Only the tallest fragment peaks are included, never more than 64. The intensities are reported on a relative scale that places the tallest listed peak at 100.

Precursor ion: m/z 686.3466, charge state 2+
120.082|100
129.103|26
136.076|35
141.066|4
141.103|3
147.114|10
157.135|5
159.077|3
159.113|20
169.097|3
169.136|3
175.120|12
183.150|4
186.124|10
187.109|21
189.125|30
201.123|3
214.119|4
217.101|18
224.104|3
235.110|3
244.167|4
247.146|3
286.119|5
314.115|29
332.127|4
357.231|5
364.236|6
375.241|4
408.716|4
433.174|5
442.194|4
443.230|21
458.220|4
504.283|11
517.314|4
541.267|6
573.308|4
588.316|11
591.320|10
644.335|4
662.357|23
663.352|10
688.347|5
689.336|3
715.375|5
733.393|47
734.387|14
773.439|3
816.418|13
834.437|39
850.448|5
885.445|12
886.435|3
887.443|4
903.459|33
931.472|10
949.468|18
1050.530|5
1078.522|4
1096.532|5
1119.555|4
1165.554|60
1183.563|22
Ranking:
1. KFVESAATS[Formyl]FSVA (tentative, 55%)
2. KFVESAATSFS[Formyl]VA (speculative, 35%)
Labelled peaks, taking the likeliest candidate:
m/z 120.082: imm. F
m/z 141.066: int. SA-H2O
m/z 159.077: int. SA
m/z 159.113: int. SV-CO
m/z 169.097: int. SV-H2O
m/z 187.109: int. SV
m/z 189.125: y2
m/z 235.110: int. FS
m/z 247.146: int. FV
m/z 357.231: b3-H2O
m/z 375.241: b3
m/z 408.716: b8-H2O++
m/z 504.283: b4
m/z 573.308: b5-H2O
m/z 591.320: b5
m/z 644.335: b6-H2O
m/z 662.357: b6
m/z 715.375: b7-H2O
m/z 733.393: b7
m/z 816.418: b8-H2O
m/z 834.437: b8
m/z 931.472: b9-H2O
m/z 949.468: b9
m/z 1078.522: b10-H2O
m/z 1096.532: b10
m/z 1165.554: b11-H2O
m/z 1183.563: b11

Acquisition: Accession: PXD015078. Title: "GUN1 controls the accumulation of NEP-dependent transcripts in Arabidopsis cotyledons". Sample organism: Arabidopsis thaliana. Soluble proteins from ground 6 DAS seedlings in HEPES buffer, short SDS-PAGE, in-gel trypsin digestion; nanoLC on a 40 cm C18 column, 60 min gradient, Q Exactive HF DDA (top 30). Conditions of this sample: strain: Col-0; genotype: wild type; material: seedlings (cotyledons); treatment: none (no lincomycin); time: 6 days after sowing; extract: soluble protein fraction. Protease: trypsin.